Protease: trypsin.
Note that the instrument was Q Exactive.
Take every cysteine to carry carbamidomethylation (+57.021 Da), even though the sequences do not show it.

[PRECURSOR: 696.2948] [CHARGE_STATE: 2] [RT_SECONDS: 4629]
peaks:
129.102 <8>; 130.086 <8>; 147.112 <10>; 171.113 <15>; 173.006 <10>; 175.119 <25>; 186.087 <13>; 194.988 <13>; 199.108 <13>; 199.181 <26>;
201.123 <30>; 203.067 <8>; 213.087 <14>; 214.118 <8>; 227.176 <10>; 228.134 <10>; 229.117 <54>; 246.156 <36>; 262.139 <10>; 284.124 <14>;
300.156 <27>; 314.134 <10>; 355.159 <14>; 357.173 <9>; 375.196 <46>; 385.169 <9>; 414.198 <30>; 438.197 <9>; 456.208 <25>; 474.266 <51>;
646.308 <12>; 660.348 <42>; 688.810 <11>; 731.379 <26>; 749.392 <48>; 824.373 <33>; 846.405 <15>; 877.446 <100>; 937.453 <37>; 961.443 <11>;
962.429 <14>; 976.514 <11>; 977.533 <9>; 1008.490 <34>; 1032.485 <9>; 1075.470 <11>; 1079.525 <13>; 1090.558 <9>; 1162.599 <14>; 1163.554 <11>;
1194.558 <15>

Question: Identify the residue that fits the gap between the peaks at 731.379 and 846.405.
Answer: The gap is 115.026, which matches aspartate (D), residue mass 115.027.

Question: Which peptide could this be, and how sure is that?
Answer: SDNNDDAWVEAR
Estimated probability: 0.99
Close rivals: none in contention

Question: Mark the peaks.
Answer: 175.12 y1 | 203.07 b2 | 246.16 y2 | 375.20 y3 | 474.27 y4 | 660.35 y5 | 731.38 y6 | 846.41 y7 | 961.44 y8 | 1075.47 y9
Looks chimeric with: VEANVGAPQVSYR [z=2] - 229.12 b2 | 300.16 b3 | 414.20 b4 | 749.39 y6 | 877.45 y8 | 976.51 y9 | 1090.56 y10